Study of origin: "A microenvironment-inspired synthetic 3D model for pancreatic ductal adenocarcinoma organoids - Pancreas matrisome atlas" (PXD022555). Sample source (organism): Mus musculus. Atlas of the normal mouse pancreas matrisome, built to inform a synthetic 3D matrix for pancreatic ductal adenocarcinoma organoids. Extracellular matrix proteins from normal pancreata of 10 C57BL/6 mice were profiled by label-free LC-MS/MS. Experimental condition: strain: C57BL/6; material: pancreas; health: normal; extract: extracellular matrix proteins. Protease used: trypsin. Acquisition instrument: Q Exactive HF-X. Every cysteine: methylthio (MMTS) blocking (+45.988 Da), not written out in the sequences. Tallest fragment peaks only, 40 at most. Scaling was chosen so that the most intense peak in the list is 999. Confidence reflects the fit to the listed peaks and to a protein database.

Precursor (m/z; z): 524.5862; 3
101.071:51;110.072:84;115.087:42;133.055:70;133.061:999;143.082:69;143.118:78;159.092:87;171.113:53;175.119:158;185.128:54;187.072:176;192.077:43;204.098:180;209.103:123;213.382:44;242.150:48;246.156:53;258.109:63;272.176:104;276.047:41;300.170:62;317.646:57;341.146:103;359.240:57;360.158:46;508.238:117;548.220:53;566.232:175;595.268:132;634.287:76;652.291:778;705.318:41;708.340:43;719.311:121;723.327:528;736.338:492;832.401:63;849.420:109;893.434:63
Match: AHNQDLGLAGSCLAR (prob. 99%)
Mods: only the fixed ones; Precursor mass error: +1.5 ppm; Explained intensity: 62%; Cleavages seen: 11 of 14; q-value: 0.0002; Source protein: Collagen alpha-2(IV) chain (Col4a2, P08122); Residues: 1521-1535; Residues whose order the peaks leave open: A1-H2, N3-D5
Ions assigned: 175.119 -> y1, 246.156 -> y2, 359.240 -> y3, 508.238 -> y4, 595.268 -> y5, 652.291 -> y6, 723.327 -> y7, 893.434 -> y9, 209.103 -> b2, 566.232 -> b5, 736.338 -> b7, 849.420 -> b8, 317.646 -> y6-H2O++, 705.318 -> y7-H2O, 548.220 -> b5-H2O, 719.311 -> b7-NH3, 360.158 -> b7-NH3++, 832.401 -> b8-NH3, 708.340 -> a7, 143.118 -> int. LG-CO, 171.113 -> int. LG, 185.128 -> int. LA, 242.150 -> int. GLA, 101.071 -> imm. Q, 110.072 -> imm. H